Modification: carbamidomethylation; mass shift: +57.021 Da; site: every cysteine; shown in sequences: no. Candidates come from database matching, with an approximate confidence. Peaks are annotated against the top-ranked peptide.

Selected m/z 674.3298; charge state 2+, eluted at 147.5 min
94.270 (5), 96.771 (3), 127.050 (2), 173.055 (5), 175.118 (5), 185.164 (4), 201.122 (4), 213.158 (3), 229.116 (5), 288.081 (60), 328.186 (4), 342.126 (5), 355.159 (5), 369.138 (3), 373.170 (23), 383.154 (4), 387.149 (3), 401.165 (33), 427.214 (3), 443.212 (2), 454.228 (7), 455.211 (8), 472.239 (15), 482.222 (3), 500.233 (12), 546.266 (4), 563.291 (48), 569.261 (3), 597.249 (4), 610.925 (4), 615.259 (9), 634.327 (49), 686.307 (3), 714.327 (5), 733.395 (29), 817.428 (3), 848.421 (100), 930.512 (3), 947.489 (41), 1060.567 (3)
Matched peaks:
b2 173.055
y1 175.118
int(LV-CO) 185.164
int(DL-CO) 201.122
int(LV) 213.158
int(DL) 229.116
b3 288.081
int(DLV) 328.186
a4 373.170
b4-H2O 383.154
b4 401.165
int(DLVD) 443.212
a5 472.239
b5-H2O 482.222
b5 500.233
y5-NH3 546.266
y5 563.291
b6-H2O 597.249
b6 615.259
y6 634.327
b7 714.327
y7 733.395
y8 848.421
y9 947.489
y10 1060.567
Best candidate: N[+0.9840]GDLVDVAPGYAR (99%)
PTMs: deamidation on N1; Molecular formula: C58H90N16O21; Calculated monoisotopic mass: 1346.6466 Da; Mass error: -1.2 ppm; Precursor neutral mass: 1346.645 Da

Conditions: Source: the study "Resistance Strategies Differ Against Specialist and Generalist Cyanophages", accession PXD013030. Sample details: organism: Synechococcus; treatment: cyanophage infection. Proteolysis: trypsin. Instrument: Q Exactive; fragmentation: HCD.